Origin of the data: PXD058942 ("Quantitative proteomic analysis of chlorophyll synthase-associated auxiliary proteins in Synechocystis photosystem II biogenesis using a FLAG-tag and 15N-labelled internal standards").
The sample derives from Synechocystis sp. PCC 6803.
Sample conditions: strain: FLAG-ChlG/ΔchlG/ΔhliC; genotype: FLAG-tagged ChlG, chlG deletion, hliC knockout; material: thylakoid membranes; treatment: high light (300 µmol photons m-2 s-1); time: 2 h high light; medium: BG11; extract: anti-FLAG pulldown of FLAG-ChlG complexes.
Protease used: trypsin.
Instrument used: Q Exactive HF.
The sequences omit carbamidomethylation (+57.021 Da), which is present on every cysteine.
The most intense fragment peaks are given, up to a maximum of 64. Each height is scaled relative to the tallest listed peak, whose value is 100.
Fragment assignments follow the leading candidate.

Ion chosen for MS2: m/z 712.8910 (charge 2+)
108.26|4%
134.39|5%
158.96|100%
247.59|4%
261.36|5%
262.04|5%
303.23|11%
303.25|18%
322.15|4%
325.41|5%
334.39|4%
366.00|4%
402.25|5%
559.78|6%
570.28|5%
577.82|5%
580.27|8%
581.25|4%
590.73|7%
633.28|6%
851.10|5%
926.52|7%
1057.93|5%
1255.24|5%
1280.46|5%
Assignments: 402.25 [y3], 926.52 [y7]
Sequence: LRNDIQPWQVR
Match probability: 0.60
Close rivals: something unlisted, 0.40
Neutral mass: 1423.767 Da